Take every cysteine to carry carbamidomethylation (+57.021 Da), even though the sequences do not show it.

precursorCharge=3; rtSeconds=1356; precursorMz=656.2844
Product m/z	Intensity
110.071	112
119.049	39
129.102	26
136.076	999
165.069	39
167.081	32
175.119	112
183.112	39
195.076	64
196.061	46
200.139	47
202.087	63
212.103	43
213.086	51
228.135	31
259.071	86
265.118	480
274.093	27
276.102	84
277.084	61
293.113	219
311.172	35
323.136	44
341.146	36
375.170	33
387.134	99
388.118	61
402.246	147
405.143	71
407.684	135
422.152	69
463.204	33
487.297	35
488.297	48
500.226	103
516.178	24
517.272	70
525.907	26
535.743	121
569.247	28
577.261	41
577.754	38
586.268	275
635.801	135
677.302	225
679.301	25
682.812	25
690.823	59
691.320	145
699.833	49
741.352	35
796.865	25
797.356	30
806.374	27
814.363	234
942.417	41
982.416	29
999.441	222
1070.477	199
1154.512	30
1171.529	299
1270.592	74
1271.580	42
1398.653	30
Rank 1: YEEM(ox)QVTAGQHCDNLR - 0.99
Mass error: +0.2 ppm; Matched intensity: 82%; Bond coverage: 13 of 15; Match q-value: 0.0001; From protein: Keratin, type II cuticular Hb4 (KRT84, Q9NSB2); Location: 360-375; Observed mass: 1965.831 Da; Residues whose order the peaks leave open: Y1-E2, N14-L15
Peaks accounted for:
y1: 175.119
y3: 402.246
y4: 517.272
y5: 677.302
y6: 814.363
y6^2: 407.684
y7: 942.417
y8: 999.441
y8^2: 500.226
y9: 1070.477
y9^2: 535.743
y10: 1171.529
y10^2: 586.268
y11: 1270.592
y11^2: 635.801
y12: 1398.653
y12^2: 699.833
b2: 293.113
b3: 422.152
y7-17^2: 463.204
y8-17: 982.416
y10-17: 1154.512
y10-18^2: 577.261
y10-17^2: 577.754
y12-18^2: 690.823
y12-17^2: 691.320
a2: 265.118
int. QV-28: 200.139
int. QV: 228.135
int. M(ox)Q: 276.102
int. EM(ox): 277.084
int. M(ox)QV: 375.170
int. EM(ox)Q-18: 387.134
int. EM(ox)Q: 405.143
imm. H: 110.071
imm. Y: 136.076

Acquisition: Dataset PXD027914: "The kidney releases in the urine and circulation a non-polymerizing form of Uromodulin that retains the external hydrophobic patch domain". The sample was sourced from Homo sapiens. Recorded for this sample: material: urine; method: Orbitrap Exploris 480, FAIMS 3 compensation voltages, 180 min gradient. Enzyme: trypsin. Fragmentation type: HCD.